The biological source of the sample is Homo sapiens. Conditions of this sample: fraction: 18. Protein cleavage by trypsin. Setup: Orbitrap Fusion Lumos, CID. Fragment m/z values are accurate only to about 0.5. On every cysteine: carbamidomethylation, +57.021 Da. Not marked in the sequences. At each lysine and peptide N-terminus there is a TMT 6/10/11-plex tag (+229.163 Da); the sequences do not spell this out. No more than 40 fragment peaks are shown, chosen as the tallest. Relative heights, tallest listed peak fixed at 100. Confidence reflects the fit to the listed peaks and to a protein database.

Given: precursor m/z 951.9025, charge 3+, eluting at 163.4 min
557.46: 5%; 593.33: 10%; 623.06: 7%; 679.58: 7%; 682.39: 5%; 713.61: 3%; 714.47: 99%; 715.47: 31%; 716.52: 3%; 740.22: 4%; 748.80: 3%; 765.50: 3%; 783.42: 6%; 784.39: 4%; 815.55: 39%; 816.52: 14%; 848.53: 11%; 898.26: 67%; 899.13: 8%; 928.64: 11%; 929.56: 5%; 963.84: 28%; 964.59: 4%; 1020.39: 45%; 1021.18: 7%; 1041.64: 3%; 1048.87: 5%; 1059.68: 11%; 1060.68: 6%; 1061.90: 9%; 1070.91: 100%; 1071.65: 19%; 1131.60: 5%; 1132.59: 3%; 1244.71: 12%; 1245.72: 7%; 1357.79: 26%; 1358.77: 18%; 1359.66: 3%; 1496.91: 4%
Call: YSLPASPSVILPIQVMLTPLQK
Chance of being right: 0.90
Modified residues: only the fixed ones | Bonds covered: 9 of 21 | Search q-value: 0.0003 | Organism: Homo sapiens | Measured neutral mass: 2852.686 Da | Stretches of unproven order: Y1-L3, P4-S6, P7-V9, P12-V15, P19-K22
Labelled peaks: 1070.91 [b18²⁺], 714.47 [y4], 898.26 [b15²⁺], 1020.39 [b17²⁺], 815.55 [y5], 715.47 [y4 isotope], 963.84 [b16²⁺], 1357.79 [b11], 1358.77 [b11 isotope], 816.52 [y5 isotope], 1244.71 [b10], 848.53 [b6], 1059.68 [y7], 928.64 [y6], 593.33 [b3], 1061.90 [b18-H2O²⁺], 1245.72 [b10 isotope], 679.58 [b11²⁺], 1060.68 [y7 isotope], 1131.60 [b9], 929.56 [y6 isotope], 1496.91 [y11], 1132.59 [b9 isotope], 1041.64 [y7-H2O]